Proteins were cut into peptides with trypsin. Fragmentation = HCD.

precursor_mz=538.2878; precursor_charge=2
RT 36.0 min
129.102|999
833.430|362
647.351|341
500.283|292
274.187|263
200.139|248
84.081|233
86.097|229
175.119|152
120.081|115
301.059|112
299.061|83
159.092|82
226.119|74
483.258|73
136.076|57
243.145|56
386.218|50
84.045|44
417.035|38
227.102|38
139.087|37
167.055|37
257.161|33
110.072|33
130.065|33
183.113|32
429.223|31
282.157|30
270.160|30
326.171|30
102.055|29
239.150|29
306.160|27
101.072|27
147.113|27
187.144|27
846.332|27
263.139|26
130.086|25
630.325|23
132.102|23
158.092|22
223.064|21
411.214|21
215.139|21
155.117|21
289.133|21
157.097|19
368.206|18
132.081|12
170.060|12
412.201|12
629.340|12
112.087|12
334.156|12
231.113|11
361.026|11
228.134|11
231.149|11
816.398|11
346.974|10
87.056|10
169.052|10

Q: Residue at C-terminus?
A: It is arginine (R).

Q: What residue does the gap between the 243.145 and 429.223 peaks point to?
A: A difference of 186.078 is observed; it matches tryptophan (W), residue mass 186.079.

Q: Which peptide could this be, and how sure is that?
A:
  [+43.0058]-AKWFPEVR	very high

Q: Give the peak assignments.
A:
mz,ion
833.430,y6
647.351,y5
500.283,y4
274.187,y2
84.081,imm K-NH3
175.119,y1
120.081,imm F
159.092,imm W
226.119,b2-NH3
483.258,y4-NH3
243.145,b2
84.045,imm E-H2O
227.102,int. PE
257.161,y2-NH3
429.223,b3
326.171,int. PEV
102.055,imm E
306.160,int. WF-CO
630.325,y5-NH3
158.092,y1-NH3
411.214,b3-H2O
412.201,b3-NH3
629.340,y5-H2O
112.087,imm R-NH3
334.156,int. WF
816.398,y6-NH3
87.056,a1

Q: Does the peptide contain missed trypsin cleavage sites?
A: n = 1; after K2.

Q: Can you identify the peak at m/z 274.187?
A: Ion: y2. m/z: 274.187. Corresponds to the last 2 residues (VR), charge 1+.

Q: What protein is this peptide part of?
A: Ras-related C3 botulinum toxin substrate 2 (RAC2, P15153), residues 95 to 102.